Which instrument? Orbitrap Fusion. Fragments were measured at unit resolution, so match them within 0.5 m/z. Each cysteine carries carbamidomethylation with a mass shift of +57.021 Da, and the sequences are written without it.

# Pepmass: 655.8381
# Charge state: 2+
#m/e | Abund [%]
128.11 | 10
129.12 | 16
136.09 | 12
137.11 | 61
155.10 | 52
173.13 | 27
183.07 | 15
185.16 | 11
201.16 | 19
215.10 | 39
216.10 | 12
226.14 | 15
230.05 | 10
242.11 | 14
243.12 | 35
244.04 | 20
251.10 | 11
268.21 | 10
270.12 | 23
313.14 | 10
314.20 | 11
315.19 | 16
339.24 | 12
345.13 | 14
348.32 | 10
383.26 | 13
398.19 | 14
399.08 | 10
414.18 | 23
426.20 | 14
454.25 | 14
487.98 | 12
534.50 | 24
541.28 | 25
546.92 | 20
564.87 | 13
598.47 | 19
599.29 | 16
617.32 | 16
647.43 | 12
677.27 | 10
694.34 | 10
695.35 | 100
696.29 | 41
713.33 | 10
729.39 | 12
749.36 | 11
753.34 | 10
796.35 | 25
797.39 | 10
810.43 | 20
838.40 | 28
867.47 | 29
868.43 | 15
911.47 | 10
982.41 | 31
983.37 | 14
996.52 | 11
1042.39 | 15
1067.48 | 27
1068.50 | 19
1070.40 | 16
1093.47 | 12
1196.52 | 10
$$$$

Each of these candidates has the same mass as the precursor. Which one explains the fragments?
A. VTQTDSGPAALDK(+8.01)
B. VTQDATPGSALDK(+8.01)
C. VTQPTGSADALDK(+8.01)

Answer: B

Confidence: 99%
Annotated peaks: 695.35 [y(7)], 137.11 [y(1)-H2O], 155.10 [y(1)], 696.29 [y(7)+i], 982.41 [y(10)], 867.47 [y(9)], 173.13 [a(2)], 796.35 [y(8)], 541.28 [y(5)], 270.12 [y(2)], 201.16 [b(2)], 868.43 [y(9)+i], 183.07 [b(2)-H2O], 426.20 [b(4)-H2O], 454.25 [y(4)], 983.37 [y(10)+i], 383.26 [y(3)], 1093.47 [y(11)-NH3], 911.47 [b(10)-NH3], 348.32 [y(7)^2], 713.33 [b(7)], 753.34 [b(8)-NH3], 797.39 [y(8)+i]